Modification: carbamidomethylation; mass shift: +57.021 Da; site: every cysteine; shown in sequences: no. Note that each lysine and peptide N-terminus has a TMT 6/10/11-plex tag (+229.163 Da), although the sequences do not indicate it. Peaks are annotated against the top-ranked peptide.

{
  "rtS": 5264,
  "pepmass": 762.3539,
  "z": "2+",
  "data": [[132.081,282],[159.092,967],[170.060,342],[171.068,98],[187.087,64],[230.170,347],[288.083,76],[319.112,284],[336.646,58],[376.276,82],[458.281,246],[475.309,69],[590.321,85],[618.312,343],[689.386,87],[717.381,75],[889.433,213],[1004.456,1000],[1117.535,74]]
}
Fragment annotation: 458.281 b(2), 618.312 b(3), 717.381 b(4), 889.433 b(6), 1004.456 b(7), 1117.535 b(8), 590.321 a(3), 689.386 a(4), 288.083 int GDD, 159.092 immonium W, 230.170 whole tag
Best hit: VECVGDDIAWM [near certain]
Molecular formula: C63[13C]4H103N14[15N]O21S2 | Calculated monoisotopic mass: 1522.6999 Da | Precursor error: -4.4 ppm | Matched intensity: 73% | Bond coverage: 6 of 10 | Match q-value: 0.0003 | Termini: one end was not made by the enzyme | Residues the ladder does not order: V1-E2, G5-D6, A9-M11

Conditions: The sample derives from Danio rerio. Sample details: material: liver; time: 21 days exposure. The proteins had been digested by trypsin. The data come from Q Exactive.